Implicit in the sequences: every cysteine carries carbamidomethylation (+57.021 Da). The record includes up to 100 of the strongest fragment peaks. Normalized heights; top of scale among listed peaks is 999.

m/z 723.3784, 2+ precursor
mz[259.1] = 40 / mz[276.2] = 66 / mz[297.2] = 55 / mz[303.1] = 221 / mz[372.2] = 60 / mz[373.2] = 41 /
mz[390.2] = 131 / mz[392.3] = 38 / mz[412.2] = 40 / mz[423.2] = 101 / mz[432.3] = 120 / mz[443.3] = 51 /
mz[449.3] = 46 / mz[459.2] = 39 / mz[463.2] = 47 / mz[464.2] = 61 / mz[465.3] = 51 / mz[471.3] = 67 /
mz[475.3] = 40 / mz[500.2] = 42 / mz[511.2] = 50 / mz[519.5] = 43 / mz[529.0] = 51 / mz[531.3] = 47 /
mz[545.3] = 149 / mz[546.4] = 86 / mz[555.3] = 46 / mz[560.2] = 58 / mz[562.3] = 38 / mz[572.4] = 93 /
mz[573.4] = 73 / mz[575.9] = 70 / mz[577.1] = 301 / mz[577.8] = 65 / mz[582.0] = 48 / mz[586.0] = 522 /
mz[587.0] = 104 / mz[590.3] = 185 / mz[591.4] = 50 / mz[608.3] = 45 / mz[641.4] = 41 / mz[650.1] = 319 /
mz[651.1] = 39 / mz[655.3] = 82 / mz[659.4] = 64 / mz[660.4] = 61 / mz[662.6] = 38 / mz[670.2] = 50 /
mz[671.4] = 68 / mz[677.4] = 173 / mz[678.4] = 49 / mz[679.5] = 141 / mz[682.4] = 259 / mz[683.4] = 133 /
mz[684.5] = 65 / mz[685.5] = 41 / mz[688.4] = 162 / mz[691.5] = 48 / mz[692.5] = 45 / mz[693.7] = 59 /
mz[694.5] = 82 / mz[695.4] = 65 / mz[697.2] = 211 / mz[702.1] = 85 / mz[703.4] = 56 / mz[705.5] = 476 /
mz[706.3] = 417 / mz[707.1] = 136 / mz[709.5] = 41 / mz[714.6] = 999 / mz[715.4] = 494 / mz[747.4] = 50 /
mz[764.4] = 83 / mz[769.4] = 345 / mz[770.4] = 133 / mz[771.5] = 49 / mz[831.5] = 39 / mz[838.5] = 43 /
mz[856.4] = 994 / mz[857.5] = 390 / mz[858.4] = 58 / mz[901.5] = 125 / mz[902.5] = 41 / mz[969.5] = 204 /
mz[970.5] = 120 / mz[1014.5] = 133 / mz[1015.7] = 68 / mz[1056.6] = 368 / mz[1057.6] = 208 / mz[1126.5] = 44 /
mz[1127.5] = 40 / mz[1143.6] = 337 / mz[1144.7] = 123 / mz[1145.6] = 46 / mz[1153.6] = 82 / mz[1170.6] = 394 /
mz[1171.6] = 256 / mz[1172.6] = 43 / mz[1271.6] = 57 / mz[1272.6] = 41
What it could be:
1. FKNSLSSHLEQR (0.99)
PTMs: none
Elemental formula: C62H100N20O20
Error: -0.0 ppm
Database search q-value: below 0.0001
Organism: Staphylococcus aureus
Measured neutral mass: 1444.742 Da
Order not shown by the fragments: none
Ions assigned:
259.1: b2-NH3
276.2: b2
303.1: y2
372.2: b3-H2O
390.2: b3
432.3: y3
449.3: a4
459.2: b4-H2O
545.3: y4
562.3: a5
572.4: b10²⁺ or b5-H2O
586.0: y10²⁺
590.3: b5
591.4: b5 M+1
650.1: y11²⁺
659.4: b6-H2O
677.4: b6
678.4: b6 M+1
682.4: y5
683.4: y5 M+1
714.6: parent-H2O²⁺
747.4: b7-NH3
764.4: b7
769.4: y6
770.4: y6 M+1
838.5: y7-H2O
856.4: y7
857.5: y7 M+1
901.5: b8
902.5: b8 M+1
969.5: y8
970.5: y8 M+1
1014.5: b9
1056.6: y9
1057.6: y9 M+1
1126.5: b10-NH3
1127.5: b10-NH3 M+1
1143.6: b10
1144.7: b10 M+1
1153.6: y10-NH3
1170.6: y10
1171.6: y10 M+1
1271.6: b11
1272.6: b11 M+1

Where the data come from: Origin (species): Staphylococcus aureus subsp. aureus str. Newman. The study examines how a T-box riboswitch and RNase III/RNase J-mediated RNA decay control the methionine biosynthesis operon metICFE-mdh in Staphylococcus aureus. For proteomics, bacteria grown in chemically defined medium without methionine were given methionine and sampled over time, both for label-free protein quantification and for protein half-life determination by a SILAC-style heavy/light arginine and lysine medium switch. The peptides come from proteins digested with trypsin. How were the ions fragmented? By CID. Fragment m/z values are accurate only to about 0.5.